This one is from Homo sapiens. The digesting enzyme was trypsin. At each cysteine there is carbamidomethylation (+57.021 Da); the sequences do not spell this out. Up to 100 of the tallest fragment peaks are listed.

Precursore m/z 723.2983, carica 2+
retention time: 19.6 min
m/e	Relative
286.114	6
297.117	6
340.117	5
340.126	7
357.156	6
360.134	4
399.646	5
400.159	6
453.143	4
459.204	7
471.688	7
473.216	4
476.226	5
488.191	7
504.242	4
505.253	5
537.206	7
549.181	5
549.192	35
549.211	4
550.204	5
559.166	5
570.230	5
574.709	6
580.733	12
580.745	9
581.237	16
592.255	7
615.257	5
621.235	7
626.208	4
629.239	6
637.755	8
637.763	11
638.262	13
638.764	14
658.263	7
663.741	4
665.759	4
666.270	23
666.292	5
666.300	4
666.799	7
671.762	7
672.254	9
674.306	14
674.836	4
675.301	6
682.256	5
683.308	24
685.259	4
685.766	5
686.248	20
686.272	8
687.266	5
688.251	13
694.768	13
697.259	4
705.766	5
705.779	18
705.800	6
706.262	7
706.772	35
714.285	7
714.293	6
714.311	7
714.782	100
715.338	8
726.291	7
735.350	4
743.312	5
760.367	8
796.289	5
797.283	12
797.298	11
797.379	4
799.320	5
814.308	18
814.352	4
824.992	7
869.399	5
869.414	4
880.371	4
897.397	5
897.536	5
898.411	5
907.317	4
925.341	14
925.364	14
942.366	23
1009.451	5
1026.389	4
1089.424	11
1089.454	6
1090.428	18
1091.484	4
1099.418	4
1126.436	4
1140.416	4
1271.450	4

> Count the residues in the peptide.
11 residues.

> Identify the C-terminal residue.
Residue: arginine (R).

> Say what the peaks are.
549.192 y3 +Y[+79.9663]MR | 686.248 y4 +H | 814.308 y5 +Q | 942.366 y6 +Q | 471.688 y6^2 | 1089.424 y7 +F | 580.745 y8^2 +A | 637.763 y9^2 +N | 666.270 y10^2 +G | 286.114 b3 +NGN | 357.156 b4 +A | 897.397 b8 | 1140.416 b9 +Y[+79.9663] | 1271.450 b10 +M | 797.283 y5-NH3 | 925.341 y6-NH3 | 629.239 y9-NH3^2 | 340.126 b4-NH3 | 615.257 b6-NH3 | 743.312 b7-NH3 | 880.371 b8-NH3 | 869.399 a8 | 674.306 parent-H3PO4^2 | 714.285 parent-H2O^2 | 714.782 parent-NH3^2 | 638.262 y9^2 iso1 | 638.764 y9^2 iso2

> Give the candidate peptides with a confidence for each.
{"NGNAFQQHY[+79.9663]MR": 0.99}

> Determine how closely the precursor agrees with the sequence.
The calculated m/z comes out at 723.2926, for an error of +7.8 ppm.